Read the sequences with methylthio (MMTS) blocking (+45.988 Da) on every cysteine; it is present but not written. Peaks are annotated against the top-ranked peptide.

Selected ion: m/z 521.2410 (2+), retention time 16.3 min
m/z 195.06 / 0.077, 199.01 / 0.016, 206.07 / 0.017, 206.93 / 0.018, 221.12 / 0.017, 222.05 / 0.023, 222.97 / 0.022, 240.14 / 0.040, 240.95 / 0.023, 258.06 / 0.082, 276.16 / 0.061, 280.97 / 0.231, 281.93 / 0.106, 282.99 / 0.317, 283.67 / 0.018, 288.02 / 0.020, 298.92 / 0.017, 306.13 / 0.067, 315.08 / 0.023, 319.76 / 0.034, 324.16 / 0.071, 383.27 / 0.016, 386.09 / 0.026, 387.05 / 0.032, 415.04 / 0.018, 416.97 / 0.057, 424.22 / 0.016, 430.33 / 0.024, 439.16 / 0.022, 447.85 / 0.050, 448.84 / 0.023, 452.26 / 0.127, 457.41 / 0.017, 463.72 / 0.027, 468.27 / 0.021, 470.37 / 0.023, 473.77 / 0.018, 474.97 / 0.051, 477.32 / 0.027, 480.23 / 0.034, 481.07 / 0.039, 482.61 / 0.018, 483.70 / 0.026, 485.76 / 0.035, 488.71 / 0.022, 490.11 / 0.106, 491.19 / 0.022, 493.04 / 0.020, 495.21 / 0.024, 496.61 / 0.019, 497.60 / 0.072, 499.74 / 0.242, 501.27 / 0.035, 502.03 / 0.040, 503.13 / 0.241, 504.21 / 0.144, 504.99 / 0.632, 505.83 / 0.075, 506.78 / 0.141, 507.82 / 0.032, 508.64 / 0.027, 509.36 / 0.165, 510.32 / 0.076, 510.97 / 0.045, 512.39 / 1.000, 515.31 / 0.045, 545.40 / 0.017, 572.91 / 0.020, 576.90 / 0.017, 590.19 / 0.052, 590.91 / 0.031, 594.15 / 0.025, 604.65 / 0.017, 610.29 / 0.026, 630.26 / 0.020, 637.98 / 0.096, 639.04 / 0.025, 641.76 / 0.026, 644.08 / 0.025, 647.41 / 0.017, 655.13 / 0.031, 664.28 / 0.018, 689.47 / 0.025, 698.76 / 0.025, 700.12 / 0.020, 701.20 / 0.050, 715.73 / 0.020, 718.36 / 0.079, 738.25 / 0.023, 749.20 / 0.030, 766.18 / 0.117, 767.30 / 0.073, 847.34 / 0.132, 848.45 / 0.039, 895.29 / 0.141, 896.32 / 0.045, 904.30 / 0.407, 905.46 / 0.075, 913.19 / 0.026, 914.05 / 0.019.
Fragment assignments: [(276.16, "y2 +EK"), (590.19, "y4 +WQ"), (718.36, "y5 +Q"), (847.34, "y6 +E"), (904.30, "y7 +G"), (195.06, "b2 +HG"), (324.16, "b3 +E"), (452.26, "b4 +Q"), (637.98, "b5 +W"), (766.18, "b6 +Q"), (895.29, "b7 +E"), (258.06, "y2-H2O"), (306.13, "b3-H2O"), (749.20, "b6-NH3"), (512.39, "precursor-H2O++"), (639.04, "b5 13C"), (767.30, "b6 13C"), (848.45, "y6 13C"), (896.32, "b7 13C"), (905.46, "y7 13C")]
Call: HGEQWQEK (confidence 99%)
Monoisotopic mass: 1040.4676 Da | Explained intensity: 40% | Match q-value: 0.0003

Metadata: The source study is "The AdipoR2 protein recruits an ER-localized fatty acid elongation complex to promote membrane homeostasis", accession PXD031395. The study covers Caenorhabditis elegans and Homo sapiens. The sample: material: whole worms; extract: anti-HA immunoprecipitate; method: Orbitrap Fusion, CID ion trap. Proteins were digested with trypsin. The data were collected using CID fragmentation. Fragment tolerance: 0.5 m/z.